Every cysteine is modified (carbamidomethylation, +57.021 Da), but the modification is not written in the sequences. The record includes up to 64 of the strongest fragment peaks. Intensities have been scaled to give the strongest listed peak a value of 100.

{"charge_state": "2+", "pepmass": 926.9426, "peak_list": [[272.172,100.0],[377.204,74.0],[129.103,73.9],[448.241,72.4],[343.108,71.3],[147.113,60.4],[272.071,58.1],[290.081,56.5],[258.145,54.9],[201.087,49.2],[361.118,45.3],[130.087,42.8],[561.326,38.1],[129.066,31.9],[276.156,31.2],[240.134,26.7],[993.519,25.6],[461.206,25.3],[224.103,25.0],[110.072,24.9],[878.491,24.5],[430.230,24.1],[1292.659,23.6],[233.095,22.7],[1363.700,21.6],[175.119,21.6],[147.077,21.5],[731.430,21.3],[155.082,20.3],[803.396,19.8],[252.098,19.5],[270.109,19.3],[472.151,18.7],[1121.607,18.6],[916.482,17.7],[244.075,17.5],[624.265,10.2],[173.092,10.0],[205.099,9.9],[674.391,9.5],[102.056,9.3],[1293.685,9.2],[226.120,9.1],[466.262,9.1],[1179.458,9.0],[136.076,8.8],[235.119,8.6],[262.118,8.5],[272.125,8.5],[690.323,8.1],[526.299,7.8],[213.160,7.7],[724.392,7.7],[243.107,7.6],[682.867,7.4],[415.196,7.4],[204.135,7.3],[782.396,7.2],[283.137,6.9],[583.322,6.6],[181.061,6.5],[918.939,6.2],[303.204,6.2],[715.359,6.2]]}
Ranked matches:
1. ECAEAGNKDFGLIATEK [99%]
Modified residues: only the fixed ones; Theoretical neutral mass: 1851.8673 Da; Intensity explained: 65%; Bonds covered: 13 of 16; Source protein: Nitrite reductase [NAD(P)H] (nit-6, P38681)
Explained peaks: y3 = 377.204 | y1-H2O = 129.103 | y4 = 448.241 | b3-H2O = 343.108 | y1 = 147.113 | b2-H2O = 272.071 | b2 = 290.081 | y2-H2O = 258.145 | int. AE = 201.087 | b3 = 361.118 | y1-NH3 = 130.087 | y5 = 561.326 | int. AG = 129.066 | y2 = 276.156 | y9 = 993.519 | y8 = 878.491 | y4-H2O = 430.230 | y13 = 1363.700 | y7 = 731.430 | int. AT-H2O = 155.082 | b4-H2O = 472.151 | y10 = 1121.607 | int. AT = 173.092 | int. FG = 205.099 | a1 = 102.056 | b11 = 1179.458 | int. AEA = 272.125 | int. AGN = 243.107 | int. GNKD = 415.196 | y15^2 = 782.396

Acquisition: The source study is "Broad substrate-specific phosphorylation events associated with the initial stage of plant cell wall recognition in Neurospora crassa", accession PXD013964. Origin (species): Neurospora crassa. Recorded for this sample: strain: FGSC 2489; genotype: wild type; medium: Vogel's salts, pre-grown on 2% sucrose; treatment: D-galacturonic acid + L-rhamnose; dose: 1 mM each; time: 2 minute. Proteins were proteolysed with trypsin. Instrument = Q Exactive.